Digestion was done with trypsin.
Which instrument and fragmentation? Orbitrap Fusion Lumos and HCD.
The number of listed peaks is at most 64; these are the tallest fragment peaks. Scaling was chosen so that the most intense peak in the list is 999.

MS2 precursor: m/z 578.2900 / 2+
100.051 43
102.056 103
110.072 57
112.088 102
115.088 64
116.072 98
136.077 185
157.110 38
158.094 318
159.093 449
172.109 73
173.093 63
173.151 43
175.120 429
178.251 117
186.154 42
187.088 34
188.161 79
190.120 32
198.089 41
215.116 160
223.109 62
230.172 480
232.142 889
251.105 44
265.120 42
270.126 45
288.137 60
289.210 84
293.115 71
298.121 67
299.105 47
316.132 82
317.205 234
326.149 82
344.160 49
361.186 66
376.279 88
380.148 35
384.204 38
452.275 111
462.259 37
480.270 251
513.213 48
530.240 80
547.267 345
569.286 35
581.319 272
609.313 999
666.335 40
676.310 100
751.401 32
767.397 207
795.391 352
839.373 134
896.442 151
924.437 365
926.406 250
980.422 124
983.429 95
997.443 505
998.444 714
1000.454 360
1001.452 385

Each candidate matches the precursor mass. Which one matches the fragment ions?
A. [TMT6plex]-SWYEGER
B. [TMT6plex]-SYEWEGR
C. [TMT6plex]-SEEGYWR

Candidate B.

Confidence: 0.99
Peaks accounted for:
102.06 E immonium
112.09 R-NH3 immonium
136.08 Y immonium
157.11 y1-H2O
158.09 y1-NH3
159.09 W immonium
175.12 y1
215.12 y2-NH3
230.17 tag ion
232.14 y2
265.12 int. YE-CO
288.14 int. EW-CO
289.21 a1
293.12 int. YE
298.12 int. EW-H2O
316.13 int. EW
317.21 b1
344.16 y3-NH3
361.19 y3
452.28 a2
462.26 b2-H2O
480.27 b2
530.24 y4-NH3
547.27 y4
569.29 parent-H2O++
581.32 a3
609.31 b3
676.31 y5
767.40 a4
795.39 b4
839.37 y6
896.44 a5
924.44 b5